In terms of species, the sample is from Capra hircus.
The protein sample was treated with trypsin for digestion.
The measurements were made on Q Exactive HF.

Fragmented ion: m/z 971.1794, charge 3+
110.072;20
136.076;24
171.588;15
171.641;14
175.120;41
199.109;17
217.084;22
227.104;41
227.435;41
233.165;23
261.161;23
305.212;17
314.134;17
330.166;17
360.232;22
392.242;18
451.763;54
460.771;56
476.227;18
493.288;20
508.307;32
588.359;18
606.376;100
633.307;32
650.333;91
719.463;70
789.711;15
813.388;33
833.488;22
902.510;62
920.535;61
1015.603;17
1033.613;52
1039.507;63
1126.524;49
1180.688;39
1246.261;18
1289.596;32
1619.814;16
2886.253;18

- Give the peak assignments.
  y1 175.12
y6 650.33
y7 813.39
y9 1039.51
y10 1126.52
y11 1289.60
b1 392.24
b2 493.29
b3 606.38
b4 719.46
b5 833.49
b6 920.54
b7 1033.61
b8 1180.69
y6-NH3 633.31
b3-H2O 588.36
b6-H2O 902.51
b7-H2O 1015.60
PE-CO internal 199.11
TD internal 217.08
PE internal 227.10
LF-CO internal 233.17
LF internal 261.16
SPE internal 314.13
LTD internal 330.17
PGPSH internal 476.23
imm H 110.07
imm Y 136.08
cleaved tag 305.21

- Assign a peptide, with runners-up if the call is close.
  [iTRAQ8plex]-STLINSLFLTDLYSPEYPGPSHR
ID confidence: 99%

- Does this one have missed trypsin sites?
  There are none.

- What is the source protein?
  Septin-7 (A0A8C2NB80), residues 63 to 85; it is shared, with other genes numbering 4.

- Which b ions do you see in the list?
  b1, b2, b3, b4, b5, b6, b7 and b8.

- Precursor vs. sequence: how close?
  Error in ppm: +3.2 (calculated m/z 971.1763).